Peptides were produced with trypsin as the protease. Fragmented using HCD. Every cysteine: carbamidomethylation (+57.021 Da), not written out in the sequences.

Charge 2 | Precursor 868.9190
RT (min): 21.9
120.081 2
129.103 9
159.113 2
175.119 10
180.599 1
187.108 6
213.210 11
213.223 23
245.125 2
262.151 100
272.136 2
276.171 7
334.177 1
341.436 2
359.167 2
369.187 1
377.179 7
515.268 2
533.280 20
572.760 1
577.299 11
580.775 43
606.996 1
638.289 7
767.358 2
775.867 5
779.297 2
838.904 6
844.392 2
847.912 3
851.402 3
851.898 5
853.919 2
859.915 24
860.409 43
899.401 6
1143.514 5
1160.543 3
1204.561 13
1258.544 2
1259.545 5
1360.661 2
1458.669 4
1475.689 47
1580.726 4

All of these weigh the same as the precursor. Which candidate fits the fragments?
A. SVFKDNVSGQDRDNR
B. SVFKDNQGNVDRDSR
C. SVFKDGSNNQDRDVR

B

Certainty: near certain
Interpreted peaks: 120.081: imm F | 159.113: a2 | 175.119: y1 | 187.108: b2 | 245.125: y2-NH3 | 262.151: y2 | 272.136: int. DR | 276.171: int. FK | 334.177: b3 | 359.167: y3-H2O | 377.179: y3 | 515.268: y4-H2O | 533.280: y4 | 577.299: b5 | 580.775: y10++ | 638.289: y11++ | 767.358: y13-NH3++ | 775.867: y13++ | 844.392: y7-NH3 | 859.915: prec-H2O++ | 860.409: prec-NH3++ | 1143.514: y10-NH3 | 1160.543: y10 | 1204.561: b11 | 1258.544: y11-NH3 | 1360.661: b12 | 1458.669: b13-NH3 | 1475.689: b13